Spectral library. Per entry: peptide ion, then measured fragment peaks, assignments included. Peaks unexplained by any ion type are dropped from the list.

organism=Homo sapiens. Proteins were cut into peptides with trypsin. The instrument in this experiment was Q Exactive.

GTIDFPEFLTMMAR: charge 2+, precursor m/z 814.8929
BEGIN PEAKS
159.076 ... 2.5 [b2]
175.118 ... 1.6 [y1]
227.102 ... 1.4 [internal PE]
229.118 ... 1.8 [internal ID]
235.107 ... 1.6 [internal DF-28]
246.156 ... 1.5 [y2]
254.150 ... 2.7 [b3-18]
263.101 ... 1.3 [internal DF]
374.169 ... 1.6 [internal FPE]
387.186 ... 4.6 [b4]
516.243 ... 2.7 [b5-18]
534.252 ... 1.7 [b5]
548.268 ... 5.7 [y9(2+)]
609.282 ... 2.5 [y5]
869.431 ... 9.6 [y7]
1095.529 ... 100.0 [y9]
1242.594 ... 5.6 [y10]
1357.627 ... 12.7 [y11]
END PEAKS
Match probability: 0.99